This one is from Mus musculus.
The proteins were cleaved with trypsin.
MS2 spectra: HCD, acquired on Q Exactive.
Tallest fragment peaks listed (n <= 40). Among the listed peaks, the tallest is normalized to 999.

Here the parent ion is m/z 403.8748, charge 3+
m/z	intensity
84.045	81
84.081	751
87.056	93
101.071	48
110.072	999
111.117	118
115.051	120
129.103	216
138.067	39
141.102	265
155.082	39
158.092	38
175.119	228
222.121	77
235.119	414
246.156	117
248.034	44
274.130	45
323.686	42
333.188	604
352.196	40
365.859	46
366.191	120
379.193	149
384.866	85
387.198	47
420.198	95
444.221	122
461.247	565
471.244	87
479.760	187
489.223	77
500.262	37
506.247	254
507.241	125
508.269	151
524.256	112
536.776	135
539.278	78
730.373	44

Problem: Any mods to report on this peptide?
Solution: Yes, it has a diglycine remnant of ubiquitin on K7.

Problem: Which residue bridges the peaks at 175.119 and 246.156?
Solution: Taking the difference yields 71.037, in agreement with alanine (A), residue mass 71.037.

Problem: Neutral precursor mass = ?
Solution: Applying (m/z − 1.00728) × 3 yields 1208.603 Da.

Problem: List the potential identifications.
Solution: HPGAGSK[GG]QSAR (99%)

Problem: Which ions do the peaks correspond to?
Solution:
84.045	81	Q-NH3 immonium
84.081	751	unknown
87.056	93	unknown
101.071	48	Q immonium
110.072	999	H immonium
111.117	118	unknown
115.051	120	unknown
129.103	216	unknown
138.067	39	unknown
141.102	265	unknown
155.082	39	int. PG
158.092	38	y1-NH3
175.119	228	y1
222.121	77	y4-H2O++
235.119	414	b2
246.156	117	y2
248.034	44	unknown
274.130	45	b3-H2O
323.686	42	unknown
333.188	604	y3
352.196	40	y5++
365.859	46	unknown
366.191	120	unknown
379.193	149	unknown
384.866	85	unknown
387.198	47	y6-NH3++
420.198	95	b5
444.221	122	y4-NH3
461.247	565	y4
471.244	87	unknown
479.760	187	unknown
489.223	77	b6-H2O
500.262	37	unknown
506.247	254	unknown
507.241	125	unknown
508.269	151	unknown
524.256	112	unknown
536.776	135	y10++
539.278	78	unknown
730.373	44	unknown

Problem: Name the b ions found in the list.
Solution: b2 and b5.

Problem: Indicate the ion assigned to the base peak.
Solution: m/z 110.072 = H immonium; the immonium ion of histidine.

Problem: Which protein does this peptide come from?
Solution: HEAT repeat-containing protein 5A (Heatr5a, Q5PRF0), residues 254 to 264.